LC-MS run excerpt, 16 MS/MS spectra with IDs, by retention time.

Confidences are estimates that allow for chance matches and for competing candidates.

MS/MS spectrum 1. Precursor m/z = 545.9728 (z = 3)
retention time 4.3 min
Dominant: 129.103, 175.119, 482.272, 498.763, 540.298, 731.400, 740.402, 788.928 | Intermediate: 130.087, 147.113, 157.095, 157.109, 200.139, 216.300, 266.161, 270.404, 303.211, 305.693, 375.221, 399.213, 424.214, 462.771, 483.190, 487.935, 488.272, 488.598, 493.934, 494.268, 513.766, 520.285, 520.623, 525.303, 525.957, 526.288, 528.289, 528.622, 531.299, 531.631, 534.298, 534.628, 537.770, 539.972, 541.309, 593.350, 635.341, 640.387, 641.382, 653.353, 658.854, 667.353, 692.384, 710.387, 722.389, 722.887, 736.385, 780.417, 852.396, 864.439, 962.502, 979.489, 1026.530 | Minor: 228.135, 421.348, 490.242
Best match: RPTVRPSSDVTHKR
Estimated confidence: 90%
Alternative assignments: none found
Mods: none | Chemical formula: C68H118N26O21 | Precursor error: +0.1 ppm | Bond coverage: 5 of 13
Matched peaks: {"157.109": "y1-H2O+", "175.119": "y1+", "266.161": "int. HK", "303.211": "y2+", "305.693": "b5++", "490.242": "b9-NH3++", "493.934": "y13+++", "494.268": "y13+++ 13C", "498.763": "b9++", "513.766": "y9++", "539.972": "prec-H2O+++", "540.298": "prec-NH3+++", "593.350": "b5-NH3+", "640.387": "y5+", "667.353": "b12++", "722.389": "b13-H2O++", "722.887": "b13-NH3++", "731.400": "b13++", "740.402": "y13++", "979.489": "b9-NH3+", "1026.530": "y9+"}

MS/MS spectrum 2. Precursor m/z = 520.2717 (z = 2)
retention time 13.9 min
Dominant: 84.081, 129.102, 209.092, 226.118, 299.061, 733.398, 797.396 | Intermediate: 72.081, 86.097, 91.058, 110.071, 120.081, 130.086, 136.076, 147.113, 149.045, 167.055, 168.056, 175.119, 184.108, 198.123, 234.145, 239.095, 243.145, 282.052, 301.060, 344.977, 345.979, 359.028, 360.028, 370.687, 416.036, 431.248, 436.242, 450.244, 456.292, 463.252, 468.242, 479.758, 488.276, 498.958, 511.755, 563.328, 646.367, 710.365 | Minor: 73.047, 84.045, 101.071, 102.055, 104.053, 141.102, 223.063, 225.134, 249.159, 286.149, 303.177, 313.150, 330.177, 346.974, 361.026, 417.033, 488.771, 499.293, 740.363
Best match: NKSM(+15.99)LFQR
Estimated confidence: 99%
Alternative assignments: none found
Mods: oxidation on M4 | Chemical formula: C44H74N14O13S | Precursor error: +0.8 ppm | Bond coverage: 7 of 7
Matched peaks: {"84.045": "imm(Q-NH3)", "84.081": "imm(K-NH3)", "86.097": "imm(L/I)", "101.071": "imm(Q)", "104.053": "imm(M)", "120.081": "imm(F)", "175.119": "y1+", "225.134": "b2-H2O+", "226.118": "b2-NH3+", "243.145": "b2+", "286.149": "y2-NH3+", "303.177": "y2+", "313.150": "b3-NH3+", "330.177": "b3+", "431.248": "y7-CH4SO++", "450.244": "y3+", "463.252": "y7++", "511.755": "prec-NH3++", "563.328": "y4+", "646.367": "y5-CH4SO+", "710.365": "y5+", "733.398": "y6-CH4SO+", "797.396": "y6+"}

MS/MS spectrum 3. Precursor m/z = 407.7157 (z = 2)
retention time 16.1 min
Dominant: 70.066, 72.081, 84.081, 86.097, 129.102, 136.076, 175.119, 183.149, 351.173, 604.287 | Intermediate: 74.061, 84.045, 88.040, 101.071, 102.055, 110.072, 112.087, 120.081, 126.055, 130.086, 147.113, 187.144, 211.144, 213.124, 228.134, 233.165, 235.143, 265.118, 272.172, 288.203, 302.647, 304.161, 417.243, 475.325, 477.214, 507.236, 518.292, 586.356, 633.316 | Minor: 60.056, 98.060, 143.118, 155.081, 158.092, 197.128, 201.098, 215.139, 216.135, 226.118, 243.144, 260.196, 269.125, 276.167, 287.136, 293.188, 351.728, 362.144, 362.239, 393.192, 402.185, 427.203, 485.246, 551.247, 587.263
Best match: LPPNSMR
Estimated confidence: 95%
Alternative assignments: none found
Mods: none | Chemical formula: C34H59N11O10S | Precursor error: +0.2 ppm | Bond coverage: 5 of 6
Matched peaks: {"70.066": "imm(P)", "86.097": "imm(L/I)", "112.087": "imm(R-NH3)", "158.092": "y1-NH3+", "175.119": "y1+", "183.149": "a2+", "211.144": "b2+", "302.647": "y5++", "351.173": "y6++", "393.192": "y3+", "507.236": "y4+", "587.263": "y5-NH3+", "604.287": "y5+"}

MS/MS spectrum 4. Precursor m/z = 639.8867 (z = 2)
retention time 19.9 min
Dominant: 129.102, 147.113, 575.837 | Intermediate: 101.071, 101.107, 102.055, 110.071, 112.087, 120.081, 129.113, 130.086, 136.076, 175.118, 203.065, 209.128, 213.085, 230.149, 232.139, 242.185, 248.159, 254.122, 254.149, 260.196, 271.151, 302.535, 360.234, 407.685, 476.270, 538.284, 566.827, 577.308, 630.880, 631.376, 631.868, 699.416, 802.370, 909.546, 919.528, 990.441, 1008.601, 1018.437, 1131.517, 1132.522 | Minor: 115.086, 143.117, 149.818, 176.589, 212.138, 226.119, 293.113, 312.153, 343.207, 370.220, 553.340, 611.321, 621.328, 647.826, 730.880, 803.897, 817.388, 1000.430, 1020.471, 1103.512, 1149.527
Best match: GGRVPLPIEGRK
Estimated confidence: 90%
Alternative assignments: none found
Mods: none | Chemical formula: C56H99N19O15 | Precursor error: +1.6 ppm | Bond coverage: 5 of 11
Matched peaks: {"101.107": "imm(K)", "102.055": "imm(E)", "112.087": "imm(R-NH3)", "129.102": "y1-H2O+", "129.113": "imm(R)", "130.086": "y1-NH3+", "147.113": "y1+", "254.122": "b3-NH3+", "271.151": "b3+", "343.207": "y3-NH3+", "360.234": "y3+", "370.220": "b4+", "566.827": "b11++", "630.880": "prec-H2O++", "631.376": "prec-NH3++", "699.416": "y6+", "909.546": "y8+", "919.528": "b9+", "1008.601": "y9+"}
Probable second peptide in the scan: SDQSRLDSELK, 2+, precursor 639.32. Ions: b2+ 203.065, y2+ 260.196, y4+ 476.270, b7+ 802.370, b9+ 1018.437, b10+ 1131.517

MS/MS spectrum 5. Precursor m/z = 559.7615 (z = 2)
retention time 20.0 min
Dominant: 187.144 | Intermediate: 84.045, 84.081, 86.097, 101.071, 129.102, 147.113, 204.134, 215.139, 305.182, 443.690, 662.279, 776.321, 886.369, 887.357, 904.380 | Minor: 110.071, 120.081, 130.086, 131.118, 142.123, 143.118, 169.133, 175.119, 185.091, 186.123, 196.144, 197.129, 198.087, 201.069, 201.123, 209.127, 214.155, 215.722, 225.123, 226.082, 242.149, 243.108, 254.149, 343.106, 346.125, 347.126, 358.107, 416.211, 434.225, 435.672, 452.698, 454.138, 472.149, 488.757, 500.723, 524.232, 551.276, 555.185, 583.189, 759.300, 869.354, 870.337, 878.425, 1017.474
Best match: TLQNC(+125.05)ETGK
Estimated confidence: 99%
Alternative assignments: none found
Mods: N-ethylmaleimide on C5 | Chemical formula: C45H75N13O18S | Precursor error: +1.0 ppm | Bond coverage: 8 of 8
Matched peaks: {"84.045": "imm(E-H2O)", "84.081": "imm(K-NH3)", "86.097": "imm(L/I)", "101.071": "imm(Q)", "129.102": "y1-H2O+", "130.086": "y1-NH3+", "147.113": "y1+", "186.123": "y2-H2O+", "187.144": "a2+", "197.129": "b2-H2O+", "204.134": "y2+", "214.155": "int. LQ-CO", "215.139": "b2+", "242.149": "int. LQ", "243.108": "int. QN", "305.182": "y3+", "343.106": "int. NC(+125.05)", "358.107": "int. C(+125.05)E", "416.211": "y4-H2O+", "434.225": "y4+", "443.690": "y7-H2O++", "452.698": "y7++", "454.138": "int. NC(+125.05)E-H2O", "472.149": "int. NC(+125.05)E", "500.723": "y8-NH3++", "662.279": "y5+", "759.300": "y6-NH3+", "776.321": "y6+", "886.369": "y7-H2O+", "887.357": "y7-NH3+", "904.380": "y7+", "1017.474": "y8+"}

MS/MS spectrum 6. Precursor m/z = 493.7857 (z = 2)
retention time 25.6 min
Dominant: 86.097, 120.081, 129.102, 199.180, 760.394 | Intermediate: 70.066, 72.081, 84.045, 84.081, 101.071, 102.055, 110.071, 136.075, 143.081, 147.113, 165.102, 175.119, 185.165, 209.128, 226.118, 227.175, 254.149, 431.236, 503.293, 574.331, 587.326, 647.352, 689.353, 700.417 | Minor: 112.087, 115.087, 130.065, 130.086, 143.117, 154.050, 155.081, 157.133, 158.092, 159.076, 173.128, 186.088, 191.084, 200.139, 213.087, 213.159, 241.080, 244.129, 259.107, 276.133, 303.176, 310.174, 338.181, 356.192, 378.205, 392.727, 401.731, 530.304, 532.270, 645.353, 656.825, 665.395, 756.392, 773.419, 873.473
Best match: IIADAGATVR
Estimated confidence: 99%
Alternative assignments: none found
Mods: none | Chemical formula: C42H75N13O14 | Precursor error: +1.2 ppm | Bond coverage: 6 of 9
Matched peaks: {"72.081": "imm(V)", "86.097": "imm(L/I)", "112.087": "imm(R-NH3)", "158.092": "y1-NH3+", "175.119": "y1+", "199.180": "a2+", "227.175": "b2+", "503.293": "y5+", "574.331": "y6+", "689.353": "y7+", "760.394": "y8+", "873.473": "y9+"}

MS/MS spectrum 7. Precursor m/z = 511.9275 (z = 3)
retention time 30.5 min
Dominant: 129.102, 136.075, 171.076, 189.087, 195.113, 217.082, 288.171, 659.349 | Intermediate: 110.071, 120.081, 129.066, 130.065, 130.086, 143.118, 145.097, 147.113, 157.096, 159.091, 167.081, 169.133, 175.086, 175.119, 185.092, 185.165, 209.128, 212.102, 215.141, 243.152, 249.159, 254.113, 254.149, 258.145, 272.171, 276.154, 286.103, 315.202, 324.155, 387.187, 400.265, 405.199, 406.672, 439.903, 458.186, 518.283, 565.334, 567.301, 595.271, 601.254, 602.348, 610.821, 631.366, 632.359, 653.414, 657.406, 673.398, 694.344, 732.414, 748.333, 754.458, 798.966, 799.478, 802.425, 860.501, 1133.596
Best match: TDPSSADKTLLEEK
Estimated confidence: 99%
Alternative assignments: none found
Mods: none | Chemical formula: C64H108N16O27 | Precursor error: +2.4 ppm | Bond coverage: 10 of 13
Matched peaks: {"129.102": "y1-H2O+", "130.086": "y1-NH3+", "147.113": "y1+", "189.087": "a2+", "217.082": "b2+", "258.145": "y2-H2O+", "276.154": "y2+", "387.187": "y3-H2O+", "405.199": "y3+", "439.903": "y12+++", "458.186": "int. PSSAD", "518.283": "y4+", "567.301": "y10++", "610.821": "y11++", "631.366": "y5+", "659.349": "y12++", "694.344": "b13++", "732.414": "y6+", "860.501": "y7+", "1133.596": "y10+"}

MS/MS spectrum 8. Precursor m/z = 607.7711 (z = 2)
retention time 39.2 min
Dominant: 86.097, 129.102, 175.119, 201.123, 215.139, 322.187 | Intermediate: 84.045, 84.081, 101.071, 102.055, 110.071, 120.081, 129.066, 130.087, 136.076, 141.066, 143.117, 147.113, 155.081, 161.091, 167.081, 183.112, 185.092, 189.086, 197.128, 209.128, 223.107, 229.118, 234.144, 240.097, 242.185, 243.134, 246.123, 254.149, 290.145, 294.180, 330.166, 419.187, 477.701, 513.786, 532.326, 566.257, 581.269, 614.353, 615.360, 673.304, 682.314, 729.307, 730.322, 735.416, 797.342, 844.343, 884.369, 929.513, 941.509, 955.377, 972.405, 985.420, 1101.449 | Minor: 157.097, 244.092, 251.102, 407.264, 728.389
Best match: IEQDYFEDR
Estimated confidence: 99%
Alternative assignments: none found
Mods: none | Chemical formula: C53H75N13O20 | Precursor error: +2.1 ppm | Bond coverage: 7 of 8
Matched peaks: {"84.045": "imm(E-H2O)", "86.097": "imm(L/I)", "101.071": "imm(Q)", "102.055": "imm(E)", "120.081": "imm(F)", "136.076": "imm(Y)", "175.119": "y1+", "215.139": "a2+", "243.134": "b2+", "290.145": "y2+", "419.187": "y3+", "477.701": "y7-H2O++", "566.257": "y4+", "844.343": "y6+", "955.377": "y7-NH3+", "972.405": "y7+", "1101.449": "y8+"}

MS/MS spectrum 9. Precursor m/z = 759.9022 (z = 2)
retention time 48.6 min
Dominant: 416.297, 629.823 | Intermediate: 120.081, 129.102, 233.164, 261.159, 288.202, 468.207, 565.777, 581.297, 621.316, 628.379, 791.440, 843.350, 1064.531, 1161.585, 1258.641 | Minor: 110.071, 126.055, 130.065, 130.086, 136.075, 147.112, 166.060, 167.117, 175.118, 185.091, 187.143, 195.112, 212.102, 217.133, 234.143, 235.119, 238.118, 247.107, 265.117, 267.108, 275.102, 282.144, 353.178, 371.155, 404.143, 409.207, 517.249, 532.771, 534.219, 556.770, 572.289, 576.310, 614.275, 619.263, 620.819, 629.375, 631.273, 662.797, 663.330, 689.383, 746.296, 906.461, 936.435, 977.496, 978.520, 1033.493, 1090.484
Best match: LFPPSADYPDLRK
Estimated confidence: 99%
Alternative assignments: none found
Mods: none | Chemical formula: C71H107N17O20 | Precursor error: +1.3 ppm | Bond coverage: 9 of 12
Matched peaks: {"120.081": "imm(F)", "129.102": "y1-H2O+", "130.086": "y1-NH3+", "136.075": "imm(Y)", "147.112": "y1+", "167.117": "int. PP-CO", "185.091": "int. PS", "195.112": "int. PP", "233.164": "a2+", "261.159": "b2+", "282.144": "int. PPS", "353.178": "int. PPSA", "371.155": "int. PSAD", "416.297": "y3+", "468.207": "int. PPSAD", "532.771": "y9++", "534.219": "int. PSADY", "572.289": "y10-H2O++", "581.297": "y10++", "620.819": "y11-H2O++", "621.316": "y11-NH3++", "628.379": "y5+", "629.823": "y11++", "631.273": "int. PPSADY", "791.440": "y6+", "906.461": "y7+", "977.496": "y8+", "1064.531": "y9+", "1161.585": "y10+", "1258.641": "y11+"}

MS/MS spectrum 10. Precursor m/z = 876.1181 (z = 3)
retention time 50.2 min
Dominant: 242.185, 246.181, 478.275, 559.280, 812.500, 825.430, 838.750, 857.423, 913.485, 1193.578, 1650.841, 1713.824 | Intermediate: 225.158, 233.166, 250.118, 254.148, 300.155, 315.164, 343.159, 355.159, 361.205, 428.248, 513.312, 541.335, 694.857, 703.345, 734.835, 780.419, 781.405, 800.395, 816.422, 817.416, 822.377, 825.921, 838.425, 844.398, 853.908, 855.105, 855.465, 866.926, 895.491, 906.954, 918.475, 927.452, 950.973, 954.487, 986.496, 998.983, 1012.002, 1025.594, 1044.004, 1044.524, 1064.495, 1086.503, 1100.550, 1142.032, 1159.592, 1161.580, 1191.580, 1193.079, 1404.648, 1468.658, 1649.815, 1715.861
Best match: LKGEIDASVPEM(+15.99)EADLRGPQIDVK
Estimated confidence: 90%
Alternative assignments: none found
Mods: oxidation on M12 | Chemical formula: C112H188N30O40S | Precursor error: +0.2 ppm | Bond coverage: 8 of 23
Matched peaks: {"225.158": "b2-NH3+", "242.185": "b2+", "246.181": "y2+", "300.155": "int. GEI", "315.164": "int. KGE", "361.205": "y3+", "428.248": "b4+", "513.312": "y9++", "541.335": "b5+", "734.835": "b14-H2O++", "800.395": "y14-NH3++", "857.423": "y15++", "895.491": "b9-H2O+", "906.954": "y16++", "913.485": "b9+", "927.452": "b17-NH3++", "1025.594": "y9+", "1193.079": "y22++", "1193.578": "y22++ 13C", "1713.824": "y15+"}

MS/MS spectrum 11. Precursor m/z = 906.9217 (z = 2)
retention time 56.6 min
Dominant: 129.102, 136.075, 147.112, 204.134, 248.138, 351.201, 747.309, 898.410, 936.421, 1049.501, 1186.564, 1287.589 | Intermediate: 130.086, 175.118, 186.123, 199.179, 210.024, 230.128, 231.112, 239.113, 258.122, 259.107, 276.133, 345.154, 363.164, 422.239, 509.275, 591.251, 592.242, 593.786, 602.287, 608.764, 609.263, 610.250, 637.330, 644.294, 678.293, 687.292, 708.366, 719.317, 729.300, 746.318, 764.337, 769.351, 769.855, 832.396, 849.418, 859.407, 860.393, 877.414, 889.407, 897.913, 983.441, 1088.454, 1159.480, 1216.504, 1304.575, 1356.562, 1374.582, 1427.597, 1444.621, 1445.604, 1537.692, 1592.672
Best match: QFSYTHIC(+125.05)AGASAFGK
Estimated confidence: 99%
Alternative assignments: none found
Mods: N-ethylmaleimide on C8 | Chemical formula: C82H117N21O24S | Precursor error: -0.7 ppm | Bond coverage: 12 of 15
Matched peaks: {"129.102": "y1-H2O+", "130.086": "y1-NH3+", "136.075": "imm(Y)", "147.112": "y1+", "186.123": "y2-H2O+", "204.134": "y2+", "239.113": "int. TH", "248.138": "a2+", "258.122": "b2-H2O+", "259.107": "b2-NH3+", "276.133": "b2+", "345.154": "b3-H2O+", "351.201": "y3+", "363.164": "b3+", "422.239": "y4+", "509.275": "y5+", "593.786": "y11++", "608.764": "b10-NH3++", "609.263": "b5-H2O+", "610.250": "b5-NH3+", "637.330": "y7+", "687.292": "b12-H2O++", "708.366": "y8+", "746.318": "b6-H2O+", "747.309": "b6-NH3+", "764.337": "b6+", "769.351": "y14++", "769.855": "y14++ 13C", "849.418": "a7+", "859.407": "b7-H2O+", "860.393": "b7-NH3+", "877.414": "b7+", "897.913": "prec-H2O++", "898.410": "prec-NH3++", "936.421": "y9+", "1049.501": "y10+", "1088.454": "b8-NH3+", "1159.480": "b9-NH3+", "1186.564": "y11+", "1216.504": "b10-NH3+", "1304.575": "b11+", "1374.582": "b12-NH3+", "1444.621": "b13-H2O+", "1445.604": "b13-NH3+", "1537.692": "y14+", "1592.672": "b14-NH3+"}

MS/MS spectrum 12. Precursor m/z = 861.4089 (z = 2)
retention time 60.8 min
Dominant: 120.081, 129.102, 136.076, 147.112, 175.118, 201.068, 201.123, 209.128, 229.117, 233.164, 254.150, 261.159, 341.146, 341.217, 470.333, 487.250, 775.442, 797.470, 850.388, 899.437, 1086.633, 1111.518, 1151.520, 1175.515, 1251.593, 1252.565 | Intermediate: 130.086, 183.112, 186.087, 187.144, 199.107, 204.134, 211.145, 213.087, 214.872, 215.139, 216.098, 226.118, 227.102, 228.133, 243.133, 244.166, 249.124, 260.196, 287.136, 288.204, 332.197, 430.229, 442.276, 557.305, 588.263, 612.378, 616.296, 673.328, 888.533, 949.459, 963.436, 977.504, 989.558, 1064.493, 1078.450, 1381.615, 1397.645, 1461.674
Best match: IFANTPDSGC(+125.05)VLGM(+15.99)R
Estimated confidence: 90%
Alternative assignments: none found
Mods: N-ethylmaleimide on C10 and oxidation on M14 | Chemical formula: C73H116N20O24S2 | Precursor error: +6.9 ppm | Bond coverage: 6 of 14
Matched peaks: {"120.081": "imm(F)", "175.118": "y1+", "233.164": "a2+", "261.159": "b2+", "332.197": "b3+", "588.263": "y10++", "899.437": "y8-CH4SO+", "963.436": "y8+", "1078.450": "y9+", "1111.518": "y10-CH4SO+", "1175.515": "y10+", "1397.645": "y13-CH4SO+"}
Probable second peptide in the scan: LDIETSDVSFEGPEGK, 2+, precursor 861.91. Ions: y1+ 147.112, y2+ 204.134, b2+ 229.117, y4+ 430.229, y5+ 487.250, y6+ 616.296, y8+ 850.388, y9+ 949.459, y10+ 1064.493, y11+ 1151.520, y12+ 1252.565, y13+ 1381.615

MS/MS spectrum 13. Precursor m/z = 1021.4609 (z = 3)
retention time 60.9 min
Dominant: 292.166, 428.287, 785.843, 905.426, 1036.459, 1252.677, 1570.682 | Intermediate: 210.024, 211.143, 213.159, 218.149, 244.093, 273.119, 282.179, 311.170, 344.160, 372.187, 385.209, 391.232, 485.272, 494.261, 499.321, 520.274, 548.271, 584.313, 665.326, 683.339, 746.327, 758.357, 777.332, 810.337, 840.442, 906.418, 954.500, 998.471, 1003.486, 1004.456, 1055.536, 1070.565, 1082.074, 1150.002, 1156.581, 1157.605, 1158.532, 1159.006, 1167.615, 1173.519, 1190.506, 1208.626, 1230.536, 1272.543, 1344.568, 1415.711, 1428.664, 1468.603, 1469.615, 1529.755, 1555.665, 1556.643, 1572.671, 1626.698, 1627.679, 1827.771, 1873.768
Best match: YKVEYPVM(+15.99)YSTDPENGHMFNC(+125.05)IQR
Estimated confidence: 90%
Alternative assignments: none found
Mods: oxidation on M8 and N-ethylmaleimide on C21 | Chemical formula: C135H196N34O42S3 | Precursor error: +6.5 ppm | Bond coverage: 11 of 23
Matched peaks: {"292.166": "b2+", "344.160": "int. PVM(+15.99)", "391.232": "b3+", "520.274": "b4+", "665.326": "b5-H2O+", "683.339": "b5+", "758.357": "y5+", "777.332": "y12-NH3++", "785.843": "y12++", "905.426": "y6+", "1036.459": "y7+", "1173.519": "y8+", "1190.506": "y19++", "1230.536": "y9+", "1428.664": "b12-CH4SO+", "1570.682": "y12+", "1572.671": "b13-NH3+", "1873.768": "y15+"}

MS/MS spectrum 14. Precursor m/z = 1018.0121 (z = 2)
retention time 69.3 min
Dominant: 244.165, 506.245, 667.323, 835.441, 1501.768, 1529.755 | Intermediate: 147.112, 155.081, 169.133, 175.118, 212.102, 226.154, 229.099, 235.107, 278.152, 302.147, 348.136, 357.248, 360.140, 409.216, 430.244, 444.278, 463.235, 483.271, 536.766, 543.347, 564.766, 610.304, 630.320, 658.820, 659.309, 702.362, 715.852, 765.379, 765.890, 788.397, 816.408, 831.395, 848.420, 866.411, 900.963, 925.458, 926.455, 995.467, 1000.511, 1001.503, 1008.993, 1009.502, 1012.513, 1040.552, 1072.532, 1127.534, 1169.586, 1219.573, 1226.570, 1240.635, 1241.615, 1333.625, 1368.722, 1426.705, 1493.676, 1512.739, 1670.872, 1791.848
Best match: FSMPGFKAEGPEVDVSLPK
Estimated confidence: 99%
Alternative assignments: none found
Mods: none | Chemical formula: C93H143N21O28S | Precursor error: -1.8 ppm | Bond coverage: 11 of 18
Matched peaks: {"147.112": "y1+", "226.154": "y2-H2O+", "235.107": "b2+", "244.165": "y2+", "302.147": "int. PGF", "348.136": "b3-H2O+", "357.248": "y3+", "430.244": "int. PGFK", "444.278": "y4+", "483.271": "y9-H2O++", "543.347": "y5+", "630.320": "int. PGFKAE", "835.441": "y16++", "848.420": "b8-H2O+", "866.411": "b8+", "900.963": "y17++", "995.467": "b9+", "1008.993": "prec-H2O++", "1009.502": "prec-NH3++", "1040.552": "y10+", "1169.586": "y11+", "1240.635": "y12+", "1368.722": "y13+", "1791.848": "b17+"}

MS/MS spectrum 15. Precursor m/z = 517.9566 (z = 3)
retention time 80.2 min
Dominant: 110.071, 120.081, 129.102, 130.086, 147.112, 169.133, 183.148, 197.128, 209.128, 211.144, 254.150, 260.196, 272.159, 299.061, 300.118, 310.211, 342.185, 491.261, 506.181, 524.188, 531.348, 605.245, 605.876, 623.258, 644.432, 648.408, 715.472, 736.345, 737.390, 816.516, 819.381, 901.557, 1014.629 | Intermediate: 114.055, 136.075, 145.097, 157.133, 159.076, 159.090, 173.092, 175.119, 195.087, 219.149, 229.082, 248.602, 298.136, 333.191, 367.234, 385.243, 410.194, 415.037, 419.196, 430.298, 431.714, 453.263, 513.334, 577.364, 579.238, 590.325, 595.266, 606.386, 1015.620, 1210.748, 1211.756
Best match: HGC(+125.05)TVLTALGTILK
Estimated confidence: 99%
Alternative assignments: none found
Mods: N-ethylmaleimide on C3 | Chemical formula: C69H118N18O20S | Precursor error: -0.7 ppm | Bond coverage: 9 of 13
Matched peaks: {"110.071": "imm(H)", "129.102": "y1-H2O+", "130.086": "y1-NH3+", "147.112": "y1+", "195.087": "b2+", "254.150": "int. LGT-H2O", "260.196": "y2+", "272.159": "int. LGT", "385.243": "int. VLTA", "410.194": "b7-H2O++", "419.196": "b7++", "453.263": "y12+++", "506.181": "b4-H2O+", "513.334": "y5-H2O+", "524.188": "b4+", "531.348": "y5+", "595.266": "a5+", "605.245": "b5-H2O+", "623.258": "b5+", "644.432": "y6+", "715.472": "y7+", "736.345": "b6+", "816.516": "y8+", "819.381": "b7-H2O+"}

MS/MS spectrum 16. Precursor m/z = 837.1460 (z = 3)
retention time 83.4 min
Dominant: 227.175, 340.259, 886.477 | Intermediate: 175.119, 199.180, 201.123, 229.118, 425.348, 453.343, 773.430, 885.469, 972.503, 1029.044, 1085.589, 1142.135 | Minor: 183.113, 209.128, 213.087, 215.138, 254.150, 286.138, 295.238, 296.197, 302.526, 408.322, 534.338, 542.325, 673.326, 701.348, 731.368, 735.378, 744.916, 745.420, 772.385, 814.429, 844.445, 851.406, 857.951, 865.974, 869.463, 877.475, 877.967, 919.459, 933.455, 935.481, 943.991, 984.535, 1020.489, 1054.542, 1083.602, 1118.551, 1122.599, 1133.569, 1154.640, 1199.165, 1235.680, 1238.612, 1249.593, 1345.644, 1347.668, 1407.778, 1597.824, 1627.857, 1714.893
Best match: LLLLIGDPEGPRLPYQAEFLVR
Estimated confidence: 99%
Alternative assignments: none found
Mods: none | Chemical formula: C118H189N29O31 | Precursor error: +2.3 ppm | Bond coverage: 12 of 21
Matched peaks: {"175.119": "y1+", "199.180": "a2+", "213.087": "int. DP", "227.175": "b2+", "286.138": "int. IGD", "340.259": "b3+", "425.348": "a4+", "453.343": "b4+", "534.338": "y4+", "744.916": "y12++", "745.420": "y12++ 13C", "773.430": "y13++", "877.475": "y15-H2O++", "877.967": "y15-NH3++", "886.477": "y15++", "935.481": "y16-NH3++", "943.991": "y16++", "972.503": "y17++", "1029.044": "y18++", "1085.589": "y19++", "1122.599": "y9+", "1142.135": "y20++", "1235.680": "y10+"}

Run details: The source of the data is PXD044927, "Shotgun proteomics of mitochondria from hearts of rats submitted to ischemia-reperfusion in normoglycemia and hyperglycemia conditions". Organism of origin: Rattus norvegicus. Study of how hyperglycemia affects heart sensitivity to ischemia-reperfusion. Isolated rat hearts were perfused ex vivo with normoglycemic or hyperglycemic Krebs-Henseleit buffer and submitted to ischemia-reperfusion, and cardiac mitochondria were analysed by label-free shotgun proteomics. enzyme=trypsin. Spectrometer: Q Exactive HF.